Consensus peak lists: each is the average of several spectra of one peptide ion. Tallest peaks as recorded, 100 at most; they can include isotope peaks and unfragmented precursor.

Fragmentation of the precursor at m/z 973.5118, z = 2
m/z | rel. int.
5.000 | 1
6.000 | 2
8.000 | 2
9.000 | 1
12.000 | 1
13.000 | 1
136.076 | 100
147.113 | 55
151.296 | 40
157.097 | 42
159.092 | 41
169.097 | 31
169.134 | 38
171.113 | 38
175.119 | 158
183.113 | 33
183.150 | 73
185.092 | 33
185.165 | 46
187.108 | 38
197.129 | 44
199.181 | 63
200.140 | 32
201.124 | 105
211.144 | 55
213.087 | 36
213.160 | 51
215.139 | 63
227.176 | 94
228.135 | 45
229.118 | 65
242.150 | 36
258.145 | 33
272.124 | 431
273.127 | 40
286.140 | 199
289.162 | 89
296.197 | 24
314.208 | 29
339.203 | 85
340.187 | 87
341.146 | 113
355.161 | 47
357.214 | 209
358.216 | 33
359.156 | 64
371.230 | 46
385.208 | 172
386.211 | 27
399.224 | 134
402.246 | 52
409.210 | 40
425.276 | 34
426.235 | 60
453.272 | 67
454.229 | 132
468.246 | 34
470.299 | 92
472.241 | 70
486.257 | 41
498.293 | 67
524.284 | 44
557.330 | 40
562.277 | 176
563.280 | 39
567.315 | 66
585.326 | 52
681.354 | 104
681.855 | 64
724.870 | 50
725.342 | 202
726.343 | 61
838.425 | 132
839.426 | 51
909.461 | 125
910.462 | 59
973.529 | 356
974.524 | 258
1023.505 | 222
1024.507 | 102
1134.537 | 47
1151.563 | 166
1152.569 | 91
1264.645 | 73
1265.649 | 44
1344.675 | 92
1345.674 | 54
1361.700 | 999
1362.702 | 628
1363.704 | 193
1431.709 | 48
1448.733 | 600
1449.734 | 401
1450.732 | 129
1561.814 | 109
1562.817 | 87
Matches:
  VGDLLSPLQNALYC(+57.02)INR	very high, 99%
Mods: carbamidomethylation on C14
Share of listed intensity explained: 80%
Bonds covered: 15 of 16
Organism: Escherichia coli
Residues the ladder does not order: V1-G2
Fragment assignments:
* 136.076 = Y immonium
* 157.097 = b2
* 175.119 = y1
* 183.113 = LS-H2O internal
* 183.150 = PL-CO internal
* 185.092 = SP internal
* 199.181 = LL-CO internal
* 200.140 = IN-CO internal
* 201.124 = LS internal
* 211.144 = PL internal
* 227.176 = LL internal
* 228.135 = IN internal
* 229.118 = DL internal
* 242.150 = LQ internal
* 272.124 = b3
* 273.127 = b3 isotope
* 286.140 = GDL internal
* 289.162 = y2
* 296.197 = LLS-H2O internal
* 314.208 = LLS internal
* 339.203 = PLQ internal
* 357.214 = a4
* 358.216 = a4 isotope
* 385.208 = b4
* 386.211 = b4 isotope
* 399.224 = GDLL internal
* 402.246 = y3
* 426.235 = SPLQ internal
* 470.299 = a5
* 498.293 = b5
* 524.284 = PLQNA internal
* 557.330 = a6
* 562.277 = y4
* 563.280 = y4 isotope
* 567.315 = b6-H2O
* 585.326 = b6
* 681.354 = y11++
* 681.855 = y11++ isotope
* 724.870 = y12++
* 725.342 = y5
* 726.343 = y5 isotope
* 838.425 = y6
* 839.426 = y6 isotope
* 909.461 = y7
* 910.462 = y7 isotope
* 1023.505 = y8
* 1024.507 = y8 isotope
* 1134.537 = y9-NH3
* 1151.563 = y9
* 1152.569 = y9 isotope
* 1264.645 = y10
* 1265.649 = y10 isotope
* 1344.675 = y11-NH3
* 1345.674 = y11-NH3 isotope
* 1361.700 = y11
* 1362.702 = y11 isotope
* 1363.704 = y11 2nd isotope
* 1431.709 = y12-NH3
* 1448.733 = y12
* 1449.734 = y12 isotope
* 1450.732 = y12 2nd isotope
* 1561.814 = y13
* 1562.817 = y13 isotope

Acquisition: Species of origin: Escherichia coli. Fragment ions were generated by HCD.